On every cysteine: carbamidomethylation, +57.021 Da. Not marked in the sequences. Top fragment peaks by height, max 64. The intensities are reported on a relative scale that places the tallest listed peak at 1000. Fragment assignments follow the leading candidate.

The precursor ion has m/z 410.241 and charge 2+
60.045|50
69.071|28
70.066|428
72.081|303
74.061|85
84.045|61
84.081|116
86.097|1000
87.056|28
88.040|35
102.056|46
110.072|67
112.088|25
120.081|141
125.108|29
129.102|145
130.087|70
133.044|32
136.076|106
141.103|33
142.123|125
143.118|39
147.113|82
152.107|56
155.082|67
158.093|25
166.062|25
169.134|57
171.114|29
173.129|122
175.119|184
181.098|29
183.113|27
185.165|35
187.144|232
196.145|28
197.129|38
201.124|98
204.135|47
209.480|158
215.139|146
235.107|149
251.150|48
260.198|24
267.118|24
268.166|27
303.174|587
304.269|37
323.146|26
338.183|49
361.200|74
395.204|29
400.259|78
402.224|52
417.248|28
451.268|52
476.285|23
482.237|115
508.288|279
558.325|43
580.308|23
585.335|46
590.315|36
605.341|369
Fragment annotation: [(70.066, "immonium P"), (74.061, "immonium T"), (86.097, "immonium L/I"), (112.088, "immonium R-NH3"), (136.076, "immonium Y"), (143.118, "internal-GI-CO"), (155.082, "internal-PG"), (158.093, "y1-NH3"), (171.114, "internal-GI"), (175.119, "y1"), (187.144, "a2"), (197.129, "b2-H2O"), (215.139, "b2"), (268.166, "internal-PGI"), (303.174, "y5++"), (338.183, "y2"), (451.268, "y3"), (508.288, "y4"), (605.341, "y5")]
Possible identities:
1. LTPGIYR - 95%
Modified residues: none
Chemical formula: C38H62N10O10
Calculated monoisotopic mass: 818.4650 Da
Bonds covered: 5 of 6
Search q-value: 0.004
Precursor neutral mass: 818.467 Da
Residues the ladder does not order: L1-T2

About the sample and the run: The biological source of the sample is Toxoplasma gondii GT1. Recorded for this sample: material: tachyzoites. The peptides come from proteins digested with trypsin. The experiment used Q Exactive as its mass spectrometer.